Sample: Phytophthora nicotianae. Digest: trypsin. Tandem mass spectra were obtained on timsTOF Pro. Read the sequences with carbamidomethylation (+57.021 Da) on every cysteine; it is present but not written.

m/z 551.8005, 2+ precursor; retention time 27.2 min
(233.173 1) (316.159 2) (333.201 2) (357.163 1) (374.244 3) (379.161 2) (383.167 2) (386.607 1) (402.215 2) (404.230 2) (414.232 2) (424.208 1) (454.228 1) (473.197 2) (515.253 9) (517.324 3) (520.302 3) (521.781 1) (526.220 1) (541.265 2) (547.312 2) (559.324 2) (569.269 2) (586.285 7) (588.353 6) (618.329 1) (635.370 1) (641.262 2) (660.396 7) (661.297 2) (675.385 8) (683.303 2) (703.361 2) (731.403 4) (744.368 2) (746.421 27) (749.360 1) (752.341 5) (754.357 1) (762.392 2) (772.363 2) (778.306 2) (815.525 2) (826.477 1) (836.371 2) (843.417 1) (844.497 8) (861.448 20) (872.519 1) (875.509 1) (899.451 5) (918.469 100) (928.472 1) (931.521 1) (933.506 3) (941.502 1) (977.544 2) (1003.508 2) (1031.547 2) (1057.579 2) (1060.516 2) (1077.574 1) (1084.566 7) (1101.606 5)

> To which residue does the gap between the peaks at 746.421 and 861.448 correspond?
They sit 115.027 apart, and that matches aspartate (D) (residue mass 115.027).

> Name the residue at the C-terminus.
Lysine, written K.

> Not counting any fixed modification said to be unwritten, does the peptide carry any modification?
None.

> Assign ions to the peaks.
y3 +AWK: 404.230
y5 +AL: 588.353
y6 +S: 675.385
y7 +A: 746.421
y8 +D: 861.448
y9 +G: 918.469
y10 +L: 1031.547
b7: 586.285

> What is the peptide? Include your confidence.
ALGDASALAWK (0.99)

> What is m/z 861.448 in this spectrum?
Ion: y8. m/z: 861.448. Corresponds to the last 8 residues (DASALAWK), charge 1+.

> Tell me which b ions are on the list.
b7.

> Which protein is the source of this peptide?
ALA-interacting subunit (L917_11693, W2KXQ4), residues 449 to 459 (other genes whose proteins hold it: 4).

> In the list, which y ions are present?
y3, y5, y6, y7, y8, y9 and y10.